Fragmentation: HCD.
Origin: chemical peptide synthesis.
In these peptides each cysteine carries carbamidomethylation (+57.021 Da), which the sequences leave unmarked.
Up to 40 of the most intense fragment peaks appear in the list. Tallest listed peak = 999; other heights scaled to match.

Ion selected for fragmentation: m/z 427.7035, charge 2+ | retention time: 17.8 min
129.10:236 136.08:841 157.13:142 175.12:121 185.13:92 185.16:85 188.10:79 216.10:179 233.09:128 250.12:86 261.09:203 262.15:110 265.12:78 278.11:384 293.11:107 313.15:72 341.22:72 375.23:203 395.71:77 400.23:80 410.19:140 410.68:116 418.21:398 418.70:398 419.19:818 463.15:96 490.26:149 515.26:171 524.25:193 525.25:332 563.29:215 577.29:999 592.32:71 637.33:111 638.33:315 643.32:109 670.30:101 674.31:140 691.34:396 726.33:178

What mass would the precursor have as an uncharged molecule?
The expression (m/z − 1.00728) × 2 evaluates to 853.392 Da.

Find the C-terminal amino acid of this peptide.
The residue is arginine (R).

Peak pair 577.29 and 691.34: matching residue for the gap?
The gap amounts to 114.05; the matching residue is asparagine (N) at residue mass 114.04.

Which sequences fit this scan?
YNSDLSR (0.99)

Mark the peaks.
ion	m/z
imm Y	136.08
y1	175.12
a2	250.12
b2-NH3	261.09
y2	262.15
b2	278.11
y3	375.23
prec-H2O++	418.70
b4-NH3	463.15
y4	490.26
y5	577.29
y6-NH3	674.31
y6	691.34

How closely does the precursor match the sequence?
Theory gives m/z 427.7038; the error is then -0.6 ppm.

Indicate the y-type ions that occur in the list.
y1, y2, y3, y4, y5 and y6.